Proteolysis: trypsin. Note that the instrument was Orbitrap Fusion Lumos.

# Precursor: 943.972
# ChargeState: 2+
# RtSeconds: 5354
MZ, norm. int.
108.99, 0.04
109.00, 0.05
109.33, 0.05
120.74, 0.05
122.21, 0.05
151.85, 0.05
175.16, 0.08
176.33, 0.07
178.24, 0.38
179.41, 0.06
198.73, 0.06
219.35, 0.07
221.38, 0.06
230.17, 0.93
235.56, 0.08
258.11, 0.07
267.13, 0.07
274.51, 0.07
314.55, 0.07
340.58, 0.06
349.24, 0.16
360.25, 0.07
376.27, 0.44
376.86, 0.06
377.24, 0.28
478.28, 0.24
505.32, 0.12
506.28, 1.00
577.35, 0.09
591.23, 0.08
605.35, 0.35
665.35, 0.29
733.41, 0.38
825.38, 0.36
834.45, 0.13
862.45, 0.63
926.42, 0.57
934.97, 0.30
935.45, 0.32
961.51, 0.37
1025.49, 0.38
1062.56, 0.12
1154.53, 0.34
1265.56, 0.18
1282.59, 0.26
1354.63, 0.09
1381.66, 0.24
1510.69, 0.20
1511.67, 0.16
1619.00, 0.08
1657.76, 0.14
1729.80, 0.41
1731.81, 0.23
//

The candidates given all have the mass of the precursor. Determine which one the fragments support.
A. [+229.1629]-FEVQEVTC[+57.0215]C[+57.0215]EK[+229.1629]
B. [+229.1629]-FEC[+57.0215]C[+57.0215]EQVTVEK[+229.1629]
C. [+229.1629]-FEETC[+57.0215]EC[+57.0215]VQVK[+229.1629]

(A)

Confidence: 99%
Fragment annotation: b2 = 506.28 | tag ion = 230.17 | b5 = 862.45 | y5 = 926.42 | y1 = 376.27 | b4 = 733.41 | y6 = 1025.49 | b6 = 961.51 | y4 = 825.38 | b3 = 605.35 | y7 = 1154.53 | parent-NH3++ = 935.45 | parent-H2O++ = 934.97 | y3 = 665.35 | b1 = 377.24 | y8 = 1282.59 | a2 = 478.28 | y9 = 1381.66 | y10 = 1510.69 | y8-NH3 = 1265.56 | a1 = 349.24 | b10 = 1511.67 | a5 = 834.45 | b7 = 1062.56 | y2 = 505.32 | a3 = 577.35 | int QE = 258.11